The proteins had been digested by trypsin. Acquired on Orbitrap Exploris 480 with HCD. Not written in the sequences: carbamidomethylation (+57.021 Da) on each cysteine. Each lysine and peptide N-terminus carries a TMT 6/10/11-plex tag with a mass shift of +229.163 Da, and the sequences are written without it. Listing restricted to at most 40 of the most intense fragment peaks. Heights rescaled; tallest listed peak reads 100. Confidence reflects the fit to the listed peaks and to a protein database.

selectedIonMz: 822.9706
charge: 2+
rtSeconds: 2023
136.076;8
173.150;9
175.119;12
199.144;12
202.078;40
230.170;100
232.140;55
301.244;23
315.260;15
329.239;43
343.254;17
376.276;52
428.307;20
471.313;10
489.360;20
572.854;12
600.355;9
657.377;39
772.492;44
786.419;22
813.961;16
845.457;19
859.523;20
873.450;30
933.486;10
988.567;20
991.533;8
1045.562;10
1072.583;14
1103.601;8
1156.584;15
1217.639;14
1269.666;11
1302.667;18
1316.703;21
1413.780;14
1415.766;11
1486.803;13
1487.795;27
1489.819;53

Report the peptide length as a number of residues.
It has 10 residues.

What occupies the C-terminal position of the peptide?
Lysine, i.e. K.

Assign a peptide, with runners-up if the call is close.
1) VVNDESPWLK	99%

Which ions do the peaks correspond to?
  376.276 y(1) +K
  489.360 y(2) +L
  772.492 y(4) +PW
  859.523 y(5) +S
  988.567 y(6) +E
  1103.601 y(7) +D
  1217.639 y(8) +N
  1316.703 y(9) +V
  329.239 b(1) +V
  428.307 b(2) +V
  657.377 b(4) +ND
  786.419 b(5) +E
  873.450 b(6) +S
  1156.584 b(8) +PW
  1269.666 b(9) +L
  301.244 a(1)
  845.457 a(6)
  813.961 precursor-H2O^2
  230.170 whole tag

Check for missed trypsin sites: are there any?
No.

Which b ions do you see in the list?
b1, b2, b4, b5, b6, b8 and b9.

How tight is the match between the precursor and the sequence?
The error is -1.3 ppm, given a calculated m/z of 822.9717.

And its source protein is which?
Phosphoribosylformylglycinamidine synthase (AOB46_01365, A0A0N0ZWB6, Chryseobacterium indologenes), residues 1117 to 1126 (not unique: other genes encoding it, 4).